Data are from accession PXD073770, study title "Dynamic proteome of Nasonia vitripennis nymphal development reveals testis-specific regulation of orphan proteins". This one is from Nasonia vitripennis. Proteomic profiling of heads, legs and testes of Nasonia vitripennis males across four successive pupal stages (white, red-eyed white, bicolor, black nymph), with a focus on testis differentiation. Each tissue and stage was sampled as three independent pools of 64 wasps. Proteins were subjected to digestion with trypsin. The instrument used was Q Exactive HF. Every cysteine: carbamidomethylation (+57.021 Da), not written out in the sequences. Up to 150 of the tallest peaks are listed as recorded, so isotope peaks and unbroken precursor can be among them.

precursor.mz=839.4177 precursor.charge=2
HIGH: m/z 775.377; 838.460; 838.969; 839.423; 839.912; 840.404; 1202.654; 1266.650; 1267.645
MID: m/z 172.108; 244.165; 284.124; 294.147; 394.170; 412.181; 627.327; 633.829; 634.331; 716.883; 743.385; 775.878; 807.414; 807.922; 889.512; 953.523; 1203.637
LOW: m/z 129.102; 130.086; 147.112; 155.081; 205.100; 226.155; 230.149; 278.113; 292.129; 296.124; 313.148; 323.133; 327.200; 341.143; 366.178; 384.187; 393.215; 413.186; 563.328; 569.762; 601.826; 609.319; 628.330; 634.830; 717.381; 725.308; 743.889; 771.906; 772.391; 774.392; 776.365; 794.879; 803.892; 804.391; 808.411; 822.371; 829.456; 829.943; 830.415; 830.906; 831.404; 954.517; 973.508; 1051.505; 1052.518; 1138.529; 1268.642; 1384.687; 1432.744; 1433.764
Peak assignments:
  147.112 y1 +K
  294.147 y2 +M[+15.9949]
  393.215 y3 +V
  627.327 y5 +PH
  953.523 y8 +PTK
  1266.650 y11 +PSE
  633.829 y11(2+)
  775.377 y14(2+) +PGE
  803.892 y15(2+) +G
  412.181 b5
  725.308 b8 +PSE
  822.371 b9 +P
  1051.505 b11 +TK
  1384.687 b14 +PHV
  129.102 y1-H2O
  130.086 y1-NH3
  230.149 y2-CH4SO
  563.328 y5-CH4SO
  1202.654 y11-CH4SO
  601.826 y11-CH4SO(2+)
  743.385 y14-CH4SO(2+)
  794.879 y15-H2O(2+)
  394.170 b5-H2O
  384.187 a5
  807.414 p-CH4SO(2+)
  830.415 p-H2O(2+)
  830.906 p-NH3(2+)
  155.081 int. GP
  226.155 int. KP
  284.124 int. PGE
  327.200 int. PTK
  341.143 int. GPGE
  413.186 b5 13C
  628.330 y5 13C
  634.331 y11(2+) 13C
  634.830 y11(2+) 13C2
  743.889 y14-CH4SO(2+) 13C
  775.878 y14(2+) 13C
  804.391 y15(2+) 13C
  807.922 p-CH4SO(2+) 13C
  831.404 p-NH3(2+) 13C
  1052.518 b11 13C
  1267.645 y11 13C
  1268.642 y11 13C2
Candidate: AGPGEPSEPTKPHVM[+15.9949]K (confident, 99%)
Molecular formula: C72H116N20O24S; Theoretical neutral mass: 1676.8192 Da; Share of listed intensity explained: 51%; Cleavages seen: 9 of 15; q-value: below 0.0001; Neutral mass: 1676.821 Da